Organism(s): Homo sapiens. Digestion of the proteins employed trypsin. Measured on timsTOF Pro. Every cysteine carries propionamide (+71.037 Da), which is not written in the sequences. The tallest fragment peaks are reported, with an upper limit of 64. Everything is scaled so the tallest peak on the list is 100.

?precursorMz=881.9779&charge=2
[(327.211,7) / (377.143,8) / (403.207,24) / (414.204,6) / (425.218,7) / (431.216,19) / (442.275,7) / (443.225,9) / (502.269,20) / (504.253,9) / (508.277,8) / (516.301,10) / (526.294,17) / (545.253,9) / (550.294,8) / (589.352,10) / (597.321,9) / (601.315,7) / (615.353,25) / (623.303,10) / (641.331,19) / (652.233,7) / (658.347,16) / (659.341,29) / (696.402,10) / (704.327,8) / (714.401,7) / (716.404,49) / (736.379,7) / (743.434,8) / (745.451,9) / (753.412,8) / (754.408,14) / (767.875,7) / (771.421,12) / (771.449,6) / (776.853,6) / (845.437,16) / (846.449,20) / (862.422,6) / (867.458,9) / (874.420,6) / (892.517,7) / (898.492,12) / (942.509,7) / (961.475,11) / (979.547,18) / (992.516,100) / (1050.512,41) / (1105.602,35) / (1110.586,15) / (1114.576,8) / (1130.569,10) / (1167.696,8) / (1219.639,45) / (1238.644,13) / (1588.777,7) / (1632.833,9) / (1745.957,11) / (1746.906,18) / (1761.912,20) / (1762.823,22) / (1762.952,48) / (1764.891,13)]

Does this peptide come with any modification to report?
No, nothing to report.

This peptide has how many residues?
A total of 15 residues.

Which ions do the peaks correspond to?
y3 +NNR	403.21
y4 +V	502.27
y5 +I	615.35
y6 +T	716.40
y7 +E	845.44
y8 +F	992.52
y9 +I	1105.60
y10 +N	1219.64
b4	431.22
b6 +LN	658.35
b7 +I	771.42
y10-H2O++	601.32
y14-NH3	1632.83
b5-H2O	526.29
b7-H2O	753.41
b7-NH3	754.41
b10-H2O	1130.57
a7	743.43

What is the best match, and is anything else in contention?
LTESLNIFETIVNNR (99%)

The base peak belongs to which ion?
The annotation at m/z 992.516 is y8, which stands for the last 8 residues (FETIVNNR), charge 1+.

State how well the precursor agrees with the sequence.
From the calculated m/z, 881.9703, an error of +8.6 ppm follows.